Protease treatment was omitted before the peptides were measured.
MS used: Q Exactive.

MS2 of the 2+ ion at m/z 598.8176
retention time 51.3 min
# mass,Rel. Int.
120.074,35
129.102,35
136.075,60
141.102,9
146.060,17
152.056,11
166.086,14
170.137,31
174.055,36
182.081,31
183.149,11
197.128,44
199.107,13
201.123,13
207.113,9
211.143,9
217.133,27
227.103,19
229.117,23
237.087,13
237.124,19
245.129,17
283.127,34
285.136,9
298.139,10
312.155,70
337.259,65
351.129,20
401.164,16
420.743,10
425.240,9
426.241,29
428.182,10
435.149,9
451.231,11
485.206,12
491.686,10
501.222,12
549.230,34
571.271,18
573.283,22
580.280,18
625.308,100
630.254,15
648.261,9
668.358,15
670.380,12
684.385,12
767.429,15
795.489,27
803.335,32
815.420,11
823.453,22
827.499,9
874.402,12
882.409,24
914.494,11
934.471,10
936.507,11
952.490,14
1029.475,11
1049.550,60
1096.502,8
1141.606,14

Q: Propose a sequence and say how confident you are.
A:
  FPEAEKLVTY	almost certain

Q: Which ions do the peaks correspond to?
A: y1 182.081 | y2 283.127 | y7 823.453 | y8 952.490 | y9 1049.550 | b2 245.129 | b7 815.420 | b8 914.494 | y8-18 934.471 | a2 217.133 | int(PEA) 298.139 | int(PEAEKL) 668.358 | imm. Y 136.075

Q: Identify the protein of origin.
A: TBC1 domain family member 8 (TBC1D8, O95759), residues 153 to 162.

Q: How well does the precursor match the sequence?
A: Calculated m/z: 598.8135; error: +6.8 ppm.

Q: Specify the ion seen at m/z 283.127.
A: m/z 283.127 = y2; the last 2 residues (TY), charge 1+.